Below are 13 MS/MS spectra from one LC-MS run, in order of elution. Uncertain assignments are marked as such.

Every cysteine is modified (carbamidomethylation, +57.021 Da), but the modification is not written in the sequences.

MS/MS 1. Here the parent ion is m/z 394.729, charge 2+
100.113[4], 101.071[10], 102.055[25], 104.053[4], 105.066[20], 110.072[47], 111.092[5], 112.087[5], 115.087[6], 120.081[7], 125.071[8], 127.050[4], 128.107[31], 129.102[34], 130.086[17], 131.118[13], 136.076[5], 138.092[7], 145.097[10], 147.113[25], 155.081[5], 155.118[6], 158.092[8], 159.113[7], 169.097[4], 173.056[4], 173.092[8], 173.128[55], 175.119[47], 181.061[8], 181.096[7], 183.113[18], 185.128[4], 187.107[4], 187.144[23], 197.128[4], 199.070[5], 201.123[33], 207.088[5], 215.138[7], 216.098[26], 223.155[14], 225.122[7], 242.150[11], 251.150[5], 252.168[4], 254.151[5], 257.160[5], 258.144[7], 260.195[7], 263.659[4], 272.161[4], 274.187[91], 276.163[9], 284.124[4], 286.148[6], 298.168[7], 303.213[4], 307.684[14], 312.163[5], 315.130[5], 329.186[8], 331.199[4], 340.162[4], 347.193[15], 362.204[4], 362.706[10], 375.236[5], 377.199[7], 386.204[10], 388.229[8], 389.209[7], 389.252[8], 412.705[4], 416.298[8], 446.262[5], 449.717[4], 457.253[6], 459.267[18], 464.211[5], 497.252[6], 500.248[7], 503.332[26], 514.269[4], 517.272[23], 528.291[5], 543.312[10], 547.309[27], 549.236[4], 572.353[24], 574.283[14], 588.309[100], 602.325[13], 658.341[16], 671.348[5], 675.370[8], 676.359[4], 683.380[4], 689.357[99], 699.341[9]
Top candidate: LQTVAEK, probability 0.85
PTMs: none
Bonds covered: 5 of 6
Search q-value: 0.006
Source protein: DNA damage-binding protein 1 (Ddb1, Q3U1J4)
Organism: Mus musculus
Labelled peaks:
129.102: y1-H2O
547.309: y5
147.113: y1
102.055: immonium E
130.086: y1-NH3
658.341: y6-NH3
347.193: y3
242.150: b2
101.071: immonium Q
675.370: y6
329.186: y3-H2O
225.122: b2-NH3
258.144: y2-H2O
446.262: y4

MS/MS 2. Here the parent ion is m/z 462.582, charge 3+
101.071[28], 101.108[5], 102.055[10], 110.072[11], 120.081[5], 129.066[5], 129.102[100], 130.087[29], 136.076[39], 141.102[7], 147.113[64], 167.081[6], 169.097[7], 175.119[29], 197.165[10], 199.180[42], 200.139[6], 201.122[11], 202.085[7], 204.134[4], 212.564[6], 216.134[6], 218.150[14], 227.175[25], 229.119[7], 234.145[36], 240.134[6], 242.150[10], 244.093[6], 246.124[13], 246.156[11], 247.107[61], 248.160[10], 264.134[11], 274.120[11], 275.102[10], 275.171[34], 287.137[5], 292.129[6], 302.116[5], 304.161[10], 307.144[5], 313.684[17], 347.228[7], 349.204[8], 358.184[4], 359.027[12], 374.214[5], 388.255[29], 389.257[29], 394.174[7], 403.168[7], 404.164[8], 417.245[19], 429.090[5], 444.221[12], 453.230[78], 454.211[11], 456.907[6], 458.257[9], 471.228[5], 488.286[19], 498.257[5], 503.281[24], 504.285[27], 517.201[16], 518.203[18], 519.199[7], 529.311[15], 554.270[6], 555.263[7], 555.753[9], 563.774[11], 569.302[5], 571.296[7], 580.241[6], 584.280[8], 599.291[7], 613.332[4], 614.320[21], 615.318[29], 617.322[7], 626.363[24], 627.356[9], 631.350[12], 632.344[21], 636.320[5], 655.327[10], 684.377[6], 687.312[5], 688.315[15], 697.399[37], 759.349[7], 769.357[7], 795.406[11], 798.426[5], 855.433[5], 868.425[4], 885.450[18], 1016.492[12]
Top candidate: no peptide assigned
Seems to contain ions of: NSRPEANEALER, charge 3, m/z 462.56; its peaks: y1 175.119, y2 304.161, b3 358.184, y3 417.245, y4 488.286, b5 584.280, y5 617.322, b7 769.357

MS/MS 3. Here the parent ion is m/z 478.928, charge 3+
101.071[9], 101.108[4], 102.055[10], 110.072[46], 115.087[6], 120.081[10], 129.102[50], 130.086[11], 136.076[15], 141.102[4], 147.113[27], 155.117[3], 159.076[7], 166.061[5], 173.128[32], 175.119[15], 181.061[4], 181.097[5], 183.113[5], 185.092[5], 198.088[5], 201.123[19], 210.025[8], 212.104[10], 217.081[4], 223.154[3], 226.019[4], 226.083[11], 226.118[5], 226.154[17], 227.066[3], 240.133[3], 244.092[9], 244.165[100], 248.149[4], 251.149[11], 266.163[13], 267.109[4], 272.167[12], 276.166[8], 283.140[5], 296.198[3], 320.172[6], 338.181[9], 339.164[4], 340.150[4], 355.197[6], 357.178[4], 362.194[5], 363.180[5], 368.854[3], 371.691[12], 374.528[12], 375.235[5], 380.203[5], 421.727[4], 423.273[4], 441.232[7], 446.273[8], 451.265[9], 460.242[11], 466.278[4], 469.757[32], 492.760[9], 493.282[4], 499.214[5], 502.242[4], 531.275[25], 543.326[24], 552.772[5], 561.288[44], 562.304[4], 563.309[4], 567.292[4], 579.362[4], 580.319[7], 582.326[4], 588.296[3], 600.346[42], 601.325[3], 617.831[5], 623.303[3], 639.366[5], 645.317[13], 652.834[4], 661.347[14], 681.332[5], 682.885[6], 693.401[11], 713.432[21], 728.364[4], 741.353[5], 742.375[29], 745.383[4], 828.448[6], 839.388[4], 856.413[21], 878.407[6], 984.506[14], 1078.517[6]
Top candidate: no confident match

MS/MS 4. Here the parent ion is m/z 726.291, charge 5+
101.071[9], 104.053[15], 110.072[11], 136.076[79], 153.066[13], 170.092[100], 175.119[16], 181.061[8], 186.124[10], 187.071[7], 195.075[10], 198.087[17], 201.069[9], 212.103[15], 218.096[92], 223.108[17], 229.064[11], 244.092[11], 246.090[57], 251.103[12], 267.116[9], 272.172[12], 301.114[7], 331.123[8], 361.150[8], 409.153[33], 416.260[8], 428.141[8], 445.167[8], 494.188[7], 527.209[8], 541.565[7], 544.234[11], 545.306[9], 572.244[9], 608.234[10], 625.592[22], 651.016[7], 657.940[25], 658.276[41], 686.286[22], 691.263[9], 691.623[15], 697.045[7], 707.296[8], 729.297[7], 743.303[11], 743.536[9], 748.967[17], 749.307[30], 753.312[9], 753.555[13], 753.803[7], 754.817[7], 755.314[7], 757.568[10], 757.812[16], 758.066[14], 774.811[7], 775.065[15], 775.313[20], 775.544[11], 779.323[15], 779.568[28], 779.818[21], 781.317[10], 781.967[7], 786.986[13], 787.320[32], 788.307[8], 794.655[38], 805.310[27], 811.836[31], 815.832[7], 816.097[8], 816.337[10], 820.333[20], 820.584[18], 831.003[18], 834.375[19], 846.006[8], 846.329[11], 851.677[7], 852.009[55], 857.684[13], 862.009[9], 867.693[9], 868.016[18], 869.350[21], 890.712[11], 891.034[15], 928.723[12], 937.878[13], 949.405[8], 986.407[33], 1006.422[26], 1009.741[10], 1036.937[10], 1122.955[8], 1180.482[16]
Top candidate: unknown

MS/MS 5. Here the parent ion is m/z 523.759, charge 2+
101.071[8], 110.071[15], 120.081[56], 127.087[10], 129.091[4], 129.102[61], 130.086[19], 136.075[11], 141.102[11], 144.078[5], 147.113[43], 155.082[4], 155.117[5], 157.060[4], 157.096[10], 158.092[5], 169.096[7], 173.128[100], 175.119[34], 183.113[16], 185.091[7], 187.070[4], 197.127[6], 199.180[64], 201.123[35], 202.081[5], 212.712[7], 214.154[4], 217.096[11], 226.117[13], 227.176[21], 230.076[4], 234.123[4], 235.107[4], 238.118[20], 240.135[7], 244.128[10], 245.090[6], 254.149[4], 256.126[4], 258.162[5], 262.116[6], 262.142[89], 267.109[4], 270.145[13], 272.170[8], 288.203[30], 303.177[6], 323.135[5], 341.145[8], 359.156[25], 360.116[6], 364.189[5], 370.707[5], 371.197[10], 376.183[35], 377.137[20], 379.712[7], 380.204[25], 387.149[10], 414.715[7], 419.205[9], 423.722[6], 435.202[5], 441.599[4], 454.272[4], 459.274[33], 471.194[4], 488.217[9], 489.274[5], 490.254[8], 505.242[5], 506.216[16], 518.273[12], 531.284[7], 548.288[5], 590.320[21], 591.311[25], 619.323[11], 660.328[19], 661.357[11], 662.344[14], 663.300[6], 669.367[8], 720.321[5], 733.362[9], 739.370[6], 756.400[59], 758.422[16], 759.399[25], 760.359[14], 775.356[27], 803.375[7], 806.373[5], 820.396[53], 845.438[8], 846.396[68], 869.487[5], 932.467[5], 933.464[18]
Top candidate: unidentified
Seems to contain ions of: LLSNTVM[Oxidation]PR, charge 2, m/z 523.79; its peaks: y1 175.119, b2 227.176, y2 272.170, y3 419.205, y4 518.273, y5 619.323, y6 733.362, y7 820.396

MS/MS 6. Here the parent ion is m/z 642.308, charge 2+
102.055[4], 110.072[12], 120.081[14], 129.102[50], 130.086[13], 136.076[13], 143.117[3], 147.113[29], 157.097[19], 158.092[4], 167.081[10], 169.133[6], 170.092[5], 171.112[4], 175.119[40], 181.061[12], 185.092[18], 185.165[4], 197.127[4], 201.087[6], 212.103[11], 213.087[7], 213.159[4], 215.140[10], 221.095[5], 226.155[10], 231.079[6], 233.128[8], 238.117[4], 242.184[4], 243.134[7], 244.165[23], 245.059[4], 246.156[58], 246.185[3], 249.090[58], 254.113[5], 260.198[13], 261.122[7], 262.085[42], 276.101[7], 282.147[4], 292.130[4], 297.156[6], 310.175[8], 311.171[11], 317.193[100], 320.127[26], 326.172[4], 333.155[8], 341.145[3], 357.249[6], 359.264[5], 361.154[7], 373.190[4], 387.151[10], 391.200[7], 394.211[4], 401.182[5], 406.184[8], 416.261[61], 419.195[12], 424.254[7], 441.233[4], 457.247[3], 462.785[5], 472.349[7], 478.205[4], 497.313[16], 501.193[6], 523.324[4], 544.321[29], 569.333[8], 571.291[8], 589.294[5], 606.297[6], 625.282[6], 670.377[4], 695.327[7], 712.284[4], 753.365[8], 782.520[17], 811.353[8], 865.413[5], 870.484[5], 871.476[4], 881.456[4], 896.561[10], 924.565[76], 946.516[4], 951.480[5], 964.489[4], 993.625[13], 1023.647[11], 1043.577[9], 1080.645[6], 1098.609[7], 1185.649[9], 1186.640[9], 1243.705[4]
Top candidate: no peptide assigned

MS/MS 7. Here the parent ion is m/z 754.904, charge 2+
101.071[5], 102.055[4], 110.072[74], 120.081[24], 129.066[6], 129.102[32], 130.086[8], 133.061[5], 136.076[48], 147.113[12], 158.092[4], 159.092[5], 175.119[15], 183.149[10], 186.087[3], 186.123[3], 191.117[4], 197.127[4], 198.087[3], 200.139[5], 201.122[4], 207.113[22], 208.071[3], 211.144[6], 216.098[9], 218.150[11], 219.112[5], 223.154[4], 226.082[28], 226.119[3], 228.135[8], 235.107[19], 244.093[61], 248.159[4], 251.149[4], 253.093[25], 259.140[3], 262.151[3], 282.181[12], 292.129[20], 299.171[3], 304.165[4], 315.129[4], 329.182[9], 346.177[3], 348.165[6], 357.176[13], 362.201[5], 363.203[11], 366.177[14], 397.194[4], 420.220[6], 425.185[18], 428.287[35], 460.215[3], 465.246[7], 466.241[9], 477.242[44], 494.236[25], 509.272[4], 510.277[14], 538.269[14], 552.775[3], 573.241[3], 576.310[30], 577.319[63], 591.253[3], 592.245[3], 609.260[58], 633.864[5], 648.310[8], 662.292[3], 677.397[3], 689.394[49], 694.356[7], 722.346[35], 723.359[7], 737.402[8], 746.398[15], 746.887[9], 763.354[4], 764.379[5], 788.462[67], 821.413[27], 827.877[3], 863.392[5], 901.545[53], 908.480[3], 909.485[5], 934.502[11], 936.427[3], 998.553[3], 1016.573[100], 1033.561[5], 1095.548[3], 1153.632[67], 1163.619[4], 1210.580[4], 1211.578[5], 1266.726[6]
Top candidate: no confident match
Seems to contain ions of: YAGVFAENAEDADGKDVFNTK, charge 3, m/z 754.35; its peaks: y1 147.113, b2 235.107, y2 248.159, b3 292.129, y3 362.201, y4 509.272, b5 538.269, y8 908.480

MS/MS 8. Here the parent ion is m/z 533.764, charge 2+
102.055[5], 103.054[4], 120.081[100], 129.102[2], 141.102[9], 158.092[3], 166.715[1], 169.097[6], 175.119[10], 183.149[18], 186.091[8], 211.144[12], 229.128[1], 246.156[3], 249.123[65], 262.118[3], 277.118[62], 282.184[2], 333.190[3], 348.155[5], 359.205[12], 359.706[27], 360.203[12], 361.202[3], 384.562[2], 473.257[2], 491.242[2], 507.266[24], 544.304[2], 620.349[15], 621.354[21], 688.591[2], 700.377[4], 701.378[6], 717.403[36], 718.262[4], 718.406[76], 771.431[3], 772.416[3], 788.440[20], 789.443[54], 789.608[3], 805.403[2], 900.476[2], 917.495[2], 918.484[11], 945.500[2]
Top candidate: unknown

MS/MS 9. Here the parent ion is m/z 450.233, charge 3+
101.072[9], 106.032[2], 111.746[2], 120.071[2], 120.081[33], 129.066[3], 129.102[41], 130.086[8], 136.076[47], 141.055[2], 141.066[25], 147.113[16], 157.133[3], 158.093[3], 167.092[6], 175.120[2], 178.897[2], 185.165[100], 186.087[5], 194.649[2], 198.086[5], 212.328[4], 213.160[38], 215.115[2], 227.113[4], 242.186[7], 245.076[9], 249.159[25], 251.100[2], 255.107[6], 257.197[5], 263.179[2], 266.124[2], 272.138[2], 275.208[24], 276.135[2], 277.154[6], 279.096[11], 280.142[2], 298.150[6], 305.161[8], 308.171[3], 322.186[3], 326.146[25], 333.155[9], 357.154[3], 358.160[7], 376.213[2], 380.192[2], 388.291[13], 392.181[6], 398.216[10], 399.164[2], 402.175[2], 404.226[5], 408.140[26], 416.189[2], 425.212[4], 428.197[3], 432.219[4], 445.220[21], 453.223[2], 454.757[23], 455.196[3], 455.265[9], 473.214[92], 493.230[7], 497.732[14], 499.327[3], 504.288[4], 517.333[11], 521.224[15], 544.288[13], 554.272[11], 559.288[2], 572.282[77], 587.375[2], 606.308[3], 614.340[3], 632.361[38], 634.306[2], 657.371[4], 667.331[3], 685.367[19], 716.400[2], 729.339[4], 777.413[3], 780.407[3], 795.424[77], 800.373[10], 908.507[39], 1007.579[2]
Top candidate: unknown

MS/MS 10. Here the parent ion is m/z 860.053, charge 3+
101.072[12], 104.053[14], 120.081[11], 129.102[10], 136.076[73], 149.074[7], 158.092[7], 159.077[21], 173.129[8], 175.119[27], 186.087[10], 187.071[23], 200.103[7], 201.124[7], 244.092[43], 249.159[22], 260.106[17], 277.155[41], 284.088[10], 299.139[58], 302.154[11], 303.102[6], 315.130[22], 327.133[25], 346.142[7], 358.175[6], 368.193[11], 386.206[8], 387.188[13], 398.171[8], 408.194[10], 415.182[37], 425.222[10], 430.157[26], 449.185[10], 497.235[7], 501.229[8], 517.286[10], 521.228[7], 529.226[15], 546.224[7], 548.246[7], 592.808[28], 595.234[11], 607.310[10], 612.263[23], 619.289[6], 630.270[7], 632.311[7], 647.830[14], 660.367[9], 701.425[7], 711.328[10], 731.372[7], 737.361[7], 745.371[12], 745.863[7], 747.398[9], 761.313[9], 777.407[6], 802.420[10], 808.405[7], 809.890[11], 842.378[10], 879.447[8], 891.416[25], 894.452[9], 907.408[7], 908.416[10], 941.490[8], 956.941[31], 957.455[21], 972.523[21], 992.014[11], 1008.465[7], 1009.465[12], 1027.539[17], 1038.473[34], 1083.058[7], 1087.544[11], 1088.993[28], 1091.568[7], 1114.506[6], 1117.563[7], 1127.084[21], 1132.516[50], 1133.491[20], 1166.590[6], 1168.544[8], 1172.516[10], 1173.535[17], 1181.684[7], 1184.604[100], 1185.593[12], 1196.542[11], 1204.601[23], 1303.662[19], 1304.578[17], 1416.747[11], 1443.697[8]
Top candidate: unknown
Seems to contain ions of: YLMQPDGLAVDWVGR, charge 2, m/z 860.43; its peaks: y1 175.119, b2 277.155, b3 408.194, y4 517.286, y5 632.311, y7 802.420, y9 972.523, y11 1184.604, y13 1443.697

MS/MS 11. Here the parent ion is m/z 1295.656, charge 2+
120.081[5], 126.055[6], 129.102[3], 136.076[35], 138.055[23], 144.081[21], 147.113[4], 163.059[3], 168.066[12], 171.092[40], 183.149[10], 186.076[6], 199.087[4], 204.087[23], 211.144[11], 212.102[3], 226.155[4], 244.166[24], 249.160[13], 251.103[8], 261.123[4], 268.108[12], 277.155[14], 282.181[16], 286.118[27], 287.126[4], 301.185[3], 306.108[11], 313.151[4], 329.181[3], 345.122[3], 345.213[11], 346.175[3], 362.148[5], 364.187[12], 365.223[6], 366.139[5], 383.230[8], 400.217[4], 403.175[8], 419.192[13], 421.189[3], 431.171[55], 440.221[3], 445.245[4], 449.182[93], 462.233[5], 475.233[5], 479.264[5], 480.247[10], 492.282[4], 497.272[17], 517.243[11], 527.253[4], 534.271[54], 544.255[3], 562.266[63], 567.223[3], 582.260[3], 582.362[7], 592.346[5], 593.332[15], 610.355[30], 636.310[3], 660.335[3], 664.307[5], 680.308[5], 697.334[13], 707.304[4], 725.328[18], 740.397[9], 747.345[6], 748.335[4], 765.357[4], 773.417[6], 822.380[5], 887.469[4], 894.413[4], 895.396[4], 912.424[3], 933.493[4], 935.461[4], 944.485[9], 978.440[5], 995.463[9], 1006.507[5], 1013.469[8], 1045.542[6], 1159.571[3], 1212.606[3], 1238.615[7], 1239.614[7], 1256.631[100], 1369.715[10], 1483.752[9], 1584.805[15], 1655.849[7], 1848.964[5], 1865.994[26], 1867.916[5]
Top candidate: GFQM[Oxidation]LGPFTIMIQKMIFGDLMR, probability 0.25; TLFVPTNTM[Oxidation]ANLISVMGHCRRR, probability 0.25
More than one sequence is compatible with the scan.
Labelled peaks for the first candidate:
534.271: y4
517.243: y4-NH3
995.463: b9
1239.614: y10 M+1
1238.615: y10
747.345: b7
978.440: b9-NH3
120.081: immonium F
894.413: b8

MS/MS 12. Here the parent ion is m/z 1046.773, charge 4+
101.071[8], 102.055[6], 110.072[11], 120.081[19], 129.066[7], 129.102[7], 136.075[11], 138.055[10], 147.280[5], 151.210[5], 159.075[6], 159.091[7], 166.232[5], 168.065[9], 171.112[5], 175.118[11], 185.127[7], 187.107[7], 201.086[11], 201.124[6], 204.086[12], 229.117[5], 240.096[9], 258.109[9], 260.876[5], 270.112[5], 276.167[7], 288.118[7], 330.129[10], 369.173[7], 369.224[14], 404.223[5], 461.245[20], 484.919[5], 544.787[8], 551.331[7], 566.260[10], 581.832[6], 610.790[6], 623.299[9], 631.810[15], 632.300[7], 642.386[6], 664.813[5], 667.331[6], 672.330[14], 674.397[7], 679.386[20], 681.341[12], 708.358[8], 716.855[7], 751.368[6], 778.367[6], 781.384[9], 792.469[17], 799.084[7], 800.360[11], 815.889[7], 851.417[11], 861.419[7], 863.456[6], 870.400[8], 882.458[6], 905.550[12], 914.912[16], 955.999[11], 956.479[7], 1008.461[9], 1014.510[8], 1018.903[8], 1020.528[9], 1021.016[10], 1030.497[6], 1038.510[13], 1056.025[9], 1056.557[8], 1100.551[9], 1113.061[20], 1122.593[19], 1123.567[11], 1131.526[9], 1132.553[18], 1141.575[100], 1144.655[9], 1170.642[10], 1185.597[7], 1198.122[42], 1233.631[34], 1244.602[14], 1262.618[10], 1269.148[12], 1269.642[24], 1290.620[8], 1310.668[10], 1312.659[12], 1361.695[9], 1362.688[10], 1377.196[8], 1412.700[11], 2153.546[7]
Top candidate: unknown

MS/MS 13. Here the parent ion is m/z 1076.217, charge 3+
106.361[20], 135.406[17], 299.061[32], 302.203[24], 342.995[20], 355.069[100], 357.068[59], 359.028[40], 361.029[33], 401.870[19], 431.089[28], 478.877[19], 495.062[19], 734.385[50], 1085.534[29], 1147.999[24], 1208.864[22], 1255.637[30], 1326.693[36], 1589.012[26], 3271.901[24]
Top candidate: no reliable match

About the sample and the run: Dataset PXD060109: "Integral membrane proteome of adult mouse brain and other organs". The sample originates from Mus musculus. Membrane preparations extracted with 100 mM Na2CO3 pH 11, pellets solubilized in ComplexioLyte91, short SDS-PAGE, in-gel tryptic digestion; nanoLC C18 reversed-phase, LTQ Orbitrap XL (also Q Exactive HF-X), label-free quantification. Sample details: genotype: wild type; material: kidney; extract: integral membrane fraction (carbonate-extracted); time: adult. The proteins had been digested by trypsin.